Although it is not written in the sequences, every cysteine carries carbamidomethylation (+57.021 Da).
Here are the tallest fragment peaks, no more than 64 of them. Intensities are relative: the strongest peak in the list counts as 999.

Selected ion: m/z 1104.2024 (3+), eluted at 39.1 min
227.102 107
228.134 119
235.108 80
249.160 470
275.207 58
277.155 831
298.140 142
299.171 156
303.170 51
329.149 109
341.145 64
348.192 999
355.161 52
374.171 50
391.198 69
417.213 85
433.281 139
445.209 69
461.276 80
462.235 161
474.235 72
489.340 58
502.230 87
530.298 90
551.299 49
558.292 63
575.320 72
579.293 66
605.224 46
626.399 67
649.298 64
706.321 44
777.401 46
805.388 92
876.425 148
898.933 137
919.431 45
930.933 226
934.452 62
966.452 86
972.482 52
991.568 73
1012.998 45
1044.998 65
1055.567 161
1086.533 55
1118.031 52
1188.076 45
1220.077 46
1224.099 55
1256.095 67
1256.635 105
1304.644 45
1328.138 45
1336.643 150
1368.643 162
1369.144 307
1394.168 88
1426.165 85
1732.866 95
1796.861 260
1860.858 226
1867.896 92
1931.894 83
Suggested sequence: LYAINPEAGFFGVAPGTSM[Oxidation]DSNPNAM[Oxidation]HTIKK, highly likely, 90%
Modifications: oxidation on M19 and oxidation on M26; Precursor mass error: +1.7 ppm; Backbone bonds with an ion: 13 of 30; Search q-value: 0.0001; Protein: Phosphoenolpyruvate carboxykinase [GTP] (pckG, A3DJE3); Position in protein: 303-333; Taxon: Acetivibrio thermocellus; Precursor neutral mass: 3309.585 Da; Residues whose order the peaks leave open: L1-Y2, P6-A8, G9-F10, F11-V13, P15-D20, S21-N22, P23-M26, T28-I29
Peaks accounted for: 227.102 is PE internal, 228.134 is IN internal, 235.108 is YA internal, 249.160 is a2, 275.207 is y2, 277.155 is b2, 298.140 is PEA internal, 299.171 is AIN internal, 341.145 is NPE internal, 348.192 is b3, 355.161 is PEAG internal, 433.281 is a4, 461.276 is b4, 462.235 is YAIN internal, 489.340 is y4, 502.230 is PEAGF internal, 558.292 is b5-17, 575.320 is b5, 605.224 is PGTSM[Oxidation]D internal, 626.399 is y5, 649.298 is PEAGFF internal, 898.933 is y17-64^2, 930.933 is y17^2, 934.452 is y18-64^2, 966.452 is y18^2, 991.568 is y9-64, 1055.567 is y9, 1118.031 is y21^2, 1188.076 is y23-64^2, 1220.077 is y23^2, 1256.635 is y11, 1336.643 is y26-64^2, 1368.643 is y26^2, 1369.144 is y26^2 iso1, 1796.861 is y17-64, 1860.858 is y17, 1867.896 is y18-64, 1931.894 is y18

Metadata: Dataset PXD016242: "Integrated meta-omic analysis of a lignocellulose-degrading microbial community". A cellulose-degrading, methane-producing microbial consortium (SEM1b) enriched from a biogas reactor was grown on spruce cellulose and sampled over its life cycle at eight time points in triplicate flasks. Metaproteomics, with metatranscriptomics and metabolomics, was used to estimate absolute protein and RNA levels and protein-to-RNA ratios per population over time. Protein digestion was performed with trypsin. Tandem mass spectra were obtained on Q Exactive by means of HCD fragmentation.